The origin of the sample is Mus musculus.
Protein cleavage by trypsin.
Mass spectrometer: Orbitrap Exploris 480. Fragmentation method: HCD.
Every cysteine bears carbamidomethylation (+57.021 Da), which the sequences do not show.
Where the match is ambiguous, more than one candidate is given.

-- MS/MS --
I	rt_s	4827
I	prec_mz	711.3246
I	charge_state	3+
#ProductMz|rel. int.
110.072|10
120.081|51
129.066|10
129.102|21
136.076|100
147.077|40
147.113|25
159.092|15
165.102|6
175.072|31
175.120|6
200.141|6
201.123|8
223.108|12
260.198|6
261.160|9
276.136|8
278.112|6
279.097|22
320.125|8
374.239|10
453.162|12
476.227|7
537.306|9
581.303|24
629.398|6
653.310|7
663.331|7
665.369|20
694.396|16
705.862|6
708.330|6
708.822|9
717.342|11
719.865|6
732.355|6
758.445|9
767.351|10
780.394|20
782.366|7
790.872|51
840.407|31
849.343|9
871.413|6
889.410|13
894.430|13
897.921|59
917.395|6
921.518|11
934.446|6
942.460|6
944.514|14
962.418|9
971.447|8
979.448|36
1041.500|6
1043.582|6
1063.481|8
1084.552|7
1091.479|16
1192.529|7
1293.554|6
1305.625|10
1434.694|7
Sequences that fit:
1. SSYDVFQLEFNDGAYNIK, carrying a sodium ion in place of a proton (+21.982 Da) at an undetermined site (very likely)
From protein: Fascin (Fscn1, Q61553)
Residues: 409-426
Taxon: Mus musculus
Annotated peaks:
- y1 +K, 147.11
- y2 +I, 260.20
- y3 +N, 374.24
- y4 +Y, 537.31
- y6 +GA, 665.37
- y7 +D, 780.39
- y8 +N, 894.43
- y9 +F, 1041.50
- y10 +E[Cation:Na], 1192.53
- y11 +L, 1305.63
- y11²⁺, 653.31
- y12²⁺ +Q, 717.34
- y13²⁺ +F, 790.87
- y14²⁺ +V, 840.41
- y15²⁺ +D, 897.92
- y16²⁺ +Y, 979.45
- b2 +SS, 175.07
- b4 +YD, 453.16
- b9, 1091.48
- y1-H2O, 129.10
- y12-H2O²⁺, 708.33
- y12-NH3²⁺, 708.82
- y13-NH3²⁺, 782.37
- y15-NH3²⁺, 889.41
- b3-H2O, 320.13
- a2, 147.08
- int GA, 129.07
- int FQ, 276.14
- int YN, 278.11
- int YD, 279.10
- imm F, 120.08
- imm Y, 136.08